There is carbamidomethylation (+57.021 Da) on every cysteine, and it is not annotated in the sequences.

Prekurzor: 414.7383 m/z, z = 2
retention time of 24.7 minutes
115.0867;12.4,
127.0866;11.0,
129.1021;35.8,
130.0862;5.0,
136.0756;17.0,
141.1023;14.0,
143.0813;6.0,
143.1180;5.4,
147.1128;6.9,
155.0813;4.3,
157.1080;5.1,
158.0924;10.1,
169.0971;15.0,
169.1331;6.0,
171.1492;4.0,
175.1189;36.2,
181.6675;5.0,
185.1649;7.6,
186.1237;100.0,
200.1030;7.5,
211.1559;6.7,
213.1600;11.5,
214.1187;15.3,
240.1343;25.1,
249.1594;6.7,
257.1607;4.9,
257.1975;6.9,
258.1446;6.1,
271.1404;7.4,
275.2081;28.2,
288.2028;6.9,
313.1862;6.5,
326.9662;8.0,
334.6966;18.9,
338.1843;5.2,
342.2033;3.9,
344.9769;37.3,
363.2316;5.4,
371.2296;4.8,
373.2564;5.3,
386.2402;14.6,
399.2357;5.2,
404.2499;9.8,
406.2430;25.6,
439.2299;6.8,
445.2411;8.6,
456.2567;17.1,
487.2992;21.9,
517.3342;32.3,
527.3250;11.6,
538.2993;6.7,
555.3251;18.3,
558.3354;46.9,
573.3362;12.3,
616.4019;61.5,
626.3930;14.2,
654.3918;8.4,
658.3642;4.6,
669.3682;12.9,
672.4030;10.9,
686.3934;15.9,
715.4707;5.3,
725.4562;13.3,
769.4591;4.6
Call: AAQAAQLR (99%)
Chemical formula: C34H61N13O11
Mass error: +0.8 ppm
Intensity explained: 20%
Bonds covered: 5 of 7
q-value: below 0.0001
Protein match: Beta-phosphoglucomutase (Rv3400, P9WKZ7)
Neutral mass: 827.462 Da
Order taken from the database: A5-Q6
Annotation: a2 at 115.09; b2 at 143.08; y1-H2O at 157.11; y1-NH3 at 158.09; y1 at 175.12; b3 at 271.14; y2 at 288.20; y3-NH3 at 399.24; y4 at 487.30; y5 at 558.34; y6-NH3 at 669.37; y6 at 686.39
Probably mixed in: NVVLEKK, charge 2, m/z 415.26; its peaks: y1 at 147.11; b2 at 214.12; y2 at 275.21; b3 at 313.19; y3 at 404.25; y4 at 517.33; y5 at 616.40; y6 at 715.47

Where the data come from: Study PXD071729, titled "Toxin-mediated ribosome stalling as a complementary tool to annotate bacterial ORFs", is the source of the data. The biological source of the sample is Mycobacterium tuberculosis H37Rv. The protein sample was treated with trypsin for digestion. The mass spectrometer used for acquisition was Orbitrap Eclipse.